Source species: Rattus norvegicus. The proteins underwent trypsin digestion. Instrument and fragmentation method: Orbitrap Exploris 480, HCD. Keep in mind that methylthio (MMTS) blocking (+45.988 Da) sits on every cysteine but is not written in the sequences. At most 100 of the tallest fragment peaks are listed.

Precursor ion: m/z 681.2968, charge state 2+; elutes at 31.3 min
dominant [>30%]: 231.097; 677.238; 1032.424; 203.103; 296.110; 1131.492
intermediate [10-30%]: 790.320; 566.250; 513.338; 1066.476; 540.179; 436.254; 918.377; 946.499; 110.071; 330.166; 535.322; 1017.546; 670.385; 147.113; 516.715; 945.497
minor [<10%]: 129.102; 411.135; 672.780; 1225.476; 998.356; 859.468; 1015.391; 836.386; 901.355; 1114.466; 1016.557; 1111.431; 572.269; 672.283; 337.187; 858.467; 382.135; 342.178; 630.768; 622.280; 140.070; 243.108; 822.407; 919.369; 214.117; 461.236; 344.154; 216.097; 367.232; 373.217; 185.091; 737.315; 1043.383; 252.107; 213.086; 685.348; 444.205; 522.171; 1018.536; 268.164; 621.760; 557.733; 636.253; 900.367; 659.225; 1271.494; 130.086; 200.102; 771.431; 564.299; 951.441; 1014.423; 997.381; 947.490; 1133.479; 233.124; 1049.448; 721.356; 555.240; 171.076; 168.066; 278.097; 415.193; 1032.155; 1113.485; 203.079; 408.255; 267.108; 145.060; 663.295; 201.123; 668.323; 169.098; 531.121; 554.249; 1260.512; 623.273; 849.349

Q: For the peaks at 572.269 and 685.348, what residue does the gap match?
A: A gap of 113.079 fits leucine or isoleucine (L/I), residue mass 113.084.

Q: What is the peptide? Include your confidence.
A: TEVNQIHEDCK, 99%

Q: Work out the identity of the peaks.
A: {"147.113": "y1", "296.110": "y2", "411.135": "y3", "540.179": "y4", "677.238": "y5", "790.320": "y6", "918.377": "y7", "1032.424": "y8", "516.715": "y8²⁺", "1131.492": "y9", "566.250": "y9²⁺", "630.768": "y10²⁺", "231.097": "b2", "330.166": "b3", "444.205": "b4", "572.269": "b5", "685.348": "b6", "822.407": "b7", "951.441": "b8", "1066.476": "b9", "129.102": "y1-H2O", "130.086": "y1-NH3", "278.097": "y2-H2O", "522.171": "y4-H2O", "659.225": "y5-H2O", "900.367": "y7-H2O", "901.355": "y7-NH3", "1014.423": "y8-H2O", "1015.391": "y8-NH3", "1113.485": "y9-H2O", "1114.466": "y9-NH3", "557.733": "y9-NH3²⁺", "621.760": "y10-H2O²⁺", "213.086": "b2-H2O", "554.249": "b5-H2O", "555.240": "b5-NH3", "668.323": "b6-NH3", "1049.448": "b9-NH3", "203.103": "a2", "672.283": "precursor-H2O²⁺", "672.780": "precursor-NH3²⁺", "214.117": "internal-VN", "243.108": "internal-NQ", "267.108": "internal-HE", "342.178": "internal-VNQ", "382.135": "internal-HED", "110.071": "Imm-H"}
Probable second peptide in the scan: SGAQASSTPLSPTR/2 at m/z 680.35, with b2 145.060, b3 216.097, b4 344.154, y3 373.217, b5 415.193, y6 670.385, y7 771.431, y8 858.467, y9 945.497